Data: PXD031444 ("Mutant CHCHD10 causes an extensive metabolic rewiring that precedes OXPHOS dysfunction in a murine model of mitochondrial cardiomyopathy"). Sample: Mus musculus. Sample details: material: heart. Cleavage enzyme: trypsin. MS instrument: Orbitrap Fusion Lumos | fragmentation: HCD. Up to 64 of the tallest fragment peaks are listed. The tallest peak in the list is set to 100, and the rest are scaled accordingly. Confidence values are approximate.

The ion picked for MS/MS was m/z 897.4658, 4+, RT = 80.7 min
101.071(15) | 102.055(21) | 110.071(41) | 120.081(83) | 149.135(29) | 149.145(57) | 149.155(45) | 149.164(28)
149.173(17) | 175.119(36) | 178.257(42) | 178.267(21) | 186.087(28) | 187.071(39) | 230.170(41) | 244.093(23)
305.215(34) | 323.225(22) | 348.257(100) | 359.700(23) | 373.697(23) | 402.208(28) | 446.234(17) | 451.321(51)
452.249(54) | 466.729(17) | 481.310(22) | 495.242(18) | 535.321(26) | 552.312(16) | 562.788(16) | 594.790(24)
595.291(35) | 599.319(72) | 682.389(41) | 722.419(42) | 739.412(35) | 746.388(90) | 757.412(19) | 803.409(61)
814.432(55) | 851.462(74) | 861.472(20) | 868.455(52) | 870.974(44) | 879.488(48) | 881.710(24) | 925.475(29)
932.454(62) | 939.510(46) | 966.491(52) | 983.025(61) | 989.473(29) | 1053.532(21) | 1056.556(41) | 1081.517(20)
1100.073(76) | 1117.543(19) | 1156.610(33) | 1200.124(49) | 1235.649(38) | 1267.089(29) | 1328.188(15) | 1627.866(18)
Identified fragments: imm. Q 101.07 | imm. E 102.06 | imm. H 110.07 | imm. F 120.08 | y(1)+ 175.12 | internal GQ 186.09 | internal GE 187.07 | internal GEG 244.09 | cleaved tag 305.22 | b(1)+ 452.25 | b(2)-CH4SO+ 535.32 | y(4)+ 552.31 | b(2)+ 599.32 | b(3)-CH4SO+ 682.39 | y(6)+ 722.42 | b(4)-CH4SO+ 739.41 | b(3)+ 746.39 | y(10)++ 757.41 | b(4)+ 803.41 | y(11)++ 814.43 | y(7)+ 851.46 | b(5)-CH4SO+ 868.46 | y(12)++ 870.97 | b(6)-CH4SO+ 925.48 | b(5)+ 932.45 | y(13)++ 939.51 | y(8)+ 966.49 | y(14)++ 983.03 | b(6)+ 989.47 | b(7)-CH4SO+ 1053.53 | y(15)++ 1056.56 | y(9)+ 1081.52 | y(16)++ 1100.07 | y(17)++ 1156.61 | y(18)++ 1200.12 | y(19)++ 1235.65 | y(21)++ 1328.19 | y(11)+ 1627.87
First choice: [TMTpro]-M[Oxidation]FFGEGQASLSFSHLNK[TMTpro]DDEGLYTLR
Reliability: probable, 90%
Alternative assignments: n/a
Mods: a TMTpro tag on the N-terminus, oxidation on M1 and a TMTpro tag on K17
Theoretical neutral mass: 3585.8059 Da
Precursor error: +7.8 ppm
Bonds covered: 22 of 25
Protein: Myomesin 2 (Myom2, Q14BI5)
Species: Mus musculus
Observed mass: 3585.834 Da
Residues whose order the peaks leave open: G21-L22, Y23-L25